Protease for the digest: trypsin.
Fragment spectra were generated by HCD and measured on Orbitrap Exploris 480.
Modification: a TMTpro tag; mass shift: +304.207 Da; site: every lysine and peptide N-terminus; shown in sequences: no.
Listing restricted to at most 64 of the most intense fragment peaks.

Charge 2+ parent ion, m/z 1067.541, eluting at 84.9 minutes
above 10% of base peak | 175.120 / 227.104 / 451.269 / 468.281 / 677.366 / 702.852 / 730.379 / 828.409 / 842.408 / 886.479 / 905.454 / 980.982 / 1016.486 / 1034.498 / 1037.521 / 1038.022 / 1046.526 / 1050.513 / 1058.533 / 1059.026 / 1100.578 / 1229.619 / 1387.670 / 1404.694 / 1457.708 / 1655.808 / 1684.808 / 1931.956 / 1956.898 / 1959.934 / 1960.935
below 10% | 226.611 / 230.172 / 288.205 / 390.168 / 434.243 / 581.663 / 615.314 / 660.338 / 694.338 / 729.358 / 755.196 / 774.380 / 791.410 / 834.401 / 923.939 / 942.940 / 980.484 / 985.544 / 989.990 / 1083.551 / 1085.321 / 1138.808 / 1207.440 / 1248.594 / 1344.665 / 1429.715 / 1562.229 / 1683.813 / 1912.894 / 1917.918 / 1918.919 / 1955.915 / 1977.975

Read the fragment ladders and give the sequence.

A precursor at m/z 1067.541 with charge 2+ means a neutral mass of 2133.067 Da.

y-ion ladder, read starting at the C-terminus, from H2O plus a proton (19.018):
y1 175.120: +156.102 = R
y2 288.205: +113.085 = L/I
y3 451.269: +163.064 = Y
y5 677.366: +226.097 = a gap that may be E + P (this step gives no order)
y6 791.410: +114.044 = N
y7 905.454: +114.044 = N
y8 1034.498: +129.044 = E
y10 1248.594: +214.096 = a gap that may be D + V (this step gives no order)
y11 1404.694: +156.100 = R
Going from the last y ion to the whole peptide (MH+): 729.38 = an unread stretch

Start at 1.007 (a proton) and follow the b series from the N-terminus:
b1 468.281: +467.274 = Y with the terminal +304.21
b3 730.379: +262.098 = a gap that may be D + F, or M + M (this step gives no order)
b4 886.479: +156.100 = R
b5 985.544: +99.065 = V
b6 1100.578: +115.034 = D
b7 1229.619: +129.041 = E
b9 1457.708: +228.089 = a gap that may be M + P, or N + N (this step gives no order)
b11 1683.813: +226.105 = a gap that may be E + P (this step gives no order)
Spacing between the final b ion and MH+ minus water: 432.25 = an unread stretch

The steps fix Y[262.098]RVDENN[226.105]YLR, where a mass stands for residues that they leave open. Leu and Ile weigh the same, so both are written L.

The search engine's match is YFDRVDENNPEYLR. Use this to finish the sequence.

- FD: calculated 262.095, observed 262.098
- PE: calculated 226.095, observed 226.105
Its calculated mass is 2133.045 Da, and the precursor gives 2133.067.

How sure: almost certain
Annotated peaks:
mz,ion
175.120,y1+ +R
288.205,y2+ +L
451.269,y3+ +Y
677.366,y5+ +PE
791.410,y6+ +N
905.454,y7+ +N
1034.498,y8+ +E
1248.594,y10+ +VD
1404.694,y11+ +R
702.852,y11++
468.281,b1+ +Y
730.379,b3+ +FD
886.479,b4+ +R
985.544,b5+ +V
1100.578,b6+ +D
1229.619,b7+ +E
615.314,b7++
1457.708,b9+ +NN
729.358,b9++
1683.813,b11+ +PE
842.408,b11++
923.939,b12++ +Y
980.484,b13++ +L
434.243,y3-NH3+
660.338,y5-NH3+
774.380,y6-NH3+
1016.486,y8-H2O+
1387.670,y11-NH3+
694.338,y11-NH3++
1083.551,b6-NH3+
1429.715,a9+
1655.808,a11+
1058.533,prec-H2O++
1059.026,prec-NH3++
227.104,internal-PE
390.168,internal-PEY
980.982,b13++ M+1
1684.808,b11+ M+1